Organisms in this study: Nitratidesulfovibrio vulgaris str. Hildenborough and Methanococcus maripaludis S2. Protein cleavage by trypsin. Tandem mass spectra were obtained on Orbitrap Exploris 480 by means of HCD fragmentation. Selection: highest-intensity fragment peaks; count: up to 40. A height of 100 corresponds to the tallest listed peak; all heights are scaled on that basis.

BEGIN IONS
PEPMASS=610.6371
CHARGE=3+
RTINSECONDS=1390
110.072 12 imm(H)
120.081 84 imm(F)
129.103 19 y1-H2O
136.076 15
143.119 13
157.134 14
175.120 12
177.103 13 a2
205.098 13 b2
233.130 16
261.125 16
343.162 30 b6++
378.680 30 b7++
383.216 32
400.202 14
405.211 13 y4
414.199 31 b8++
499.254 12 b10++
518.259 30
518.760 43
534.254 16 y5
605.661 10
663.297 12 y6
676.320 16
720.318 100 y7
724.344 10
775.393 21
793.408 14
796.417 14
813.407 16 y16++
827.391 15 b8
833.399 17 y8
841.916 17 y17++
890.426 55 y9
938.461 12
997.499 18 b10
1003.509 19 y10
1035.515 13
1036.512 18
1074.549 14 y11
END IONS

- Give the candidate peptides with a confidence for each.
  1. FGPM[Oxidation]VHAALGIGEENSGK	confident
Probably co-isolated: ALPYVQNMQR, charge 2, m/z 610.32; its peaks: y1 175.120, y5 676.320, y6 775.393, y7 938.461, y8 1035.515